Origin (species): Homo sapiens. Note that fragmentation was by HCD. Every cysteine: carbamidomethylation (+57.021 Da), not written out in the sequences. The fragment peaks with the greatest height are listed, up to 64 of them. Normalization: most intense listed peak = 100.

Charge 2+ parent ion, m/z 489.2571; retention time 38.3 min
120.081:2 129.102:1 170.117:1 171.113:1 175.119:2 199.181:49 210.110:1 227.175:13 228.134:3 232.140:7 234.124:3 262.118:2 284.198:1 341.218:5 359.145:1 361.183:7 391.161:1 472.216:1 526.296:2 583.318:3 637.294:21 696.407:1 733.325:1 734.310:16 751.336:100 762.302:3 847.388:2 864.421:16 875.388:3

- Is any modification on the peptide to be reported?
  None to report.

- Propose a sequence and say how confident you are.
  IINFEEGR, high

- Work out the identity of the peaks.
  120.081: F immonium | 175.119: y1 | 199.181: a2 | 227.175: b2 | 228.134: int(IN) | 232.140: y2 | 234.124: int(NF-CO) | 262.118: int(NF) | 341.218: b3 | 361.183: y3 | 391.161: int(NFE) | 472.216: y4-H2O | 637.294: y5 | 733.325: y6-H2O | 734.310: y6-NH3 | 751.336: y6 | 847.388: y7-NH3 | 864.421: y7

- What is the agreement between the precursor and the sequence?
  The theoretical m/z is 489.2562, which gives an error of +1.9 ppm.